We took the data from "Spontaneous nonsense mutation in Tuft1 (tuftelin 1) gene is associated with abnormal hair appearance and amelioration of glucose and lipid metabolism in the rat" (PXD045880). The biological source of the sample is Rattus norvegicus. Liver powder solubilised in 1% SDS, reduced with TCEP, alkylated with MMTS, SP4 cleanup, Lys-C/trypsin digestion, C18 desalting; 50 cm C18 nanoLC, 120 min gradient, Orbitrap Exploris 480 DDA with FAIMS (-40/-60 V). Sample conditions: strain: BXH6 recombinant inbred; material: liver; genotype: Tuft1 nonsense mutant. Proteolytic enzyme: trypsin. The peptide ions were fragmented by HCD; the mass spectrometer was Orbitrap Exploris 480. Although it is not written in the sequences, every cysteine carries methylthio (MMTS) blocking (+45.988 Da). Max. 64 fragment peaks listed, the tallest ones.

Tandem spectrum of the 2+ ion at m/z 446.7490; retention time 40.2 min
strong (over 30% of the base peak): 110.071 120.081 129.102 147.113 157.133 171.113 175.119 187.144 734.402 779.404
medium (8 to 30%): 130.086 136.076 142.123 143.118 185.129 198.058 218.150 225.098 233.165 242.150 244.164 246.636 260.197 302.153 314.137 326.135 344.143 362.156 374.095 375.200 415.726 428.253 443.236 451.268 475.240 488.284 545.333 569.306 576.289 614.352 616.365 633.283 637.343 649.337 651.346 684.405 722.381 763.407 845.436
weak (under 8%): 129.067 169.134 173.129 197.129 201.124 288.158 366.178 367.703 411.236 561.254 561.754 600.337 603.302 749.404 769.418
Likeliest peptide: IGAYLAER, high, 99%
Mods: none | Formula: C40H65N11O12 | Theoretical neutral mass: 891.4814 Da | Precursor mass error: +2.3 ppm | Source protein: EFR3 homolog A (Efr3a, A0ABK0LXL3) | Residues: 81-88 | Precursor neutral mass: 891.483 Da | Residues the ladder does not order: A6-E7
Marked peaks: y7 (779.404), b2 (171.113), y1 (175.119), y5 (651.346), imm(Y) (136.076), y6 (722.381), y4 (488.284), a2 (143.118), y3 (375.200), b3 (242.150)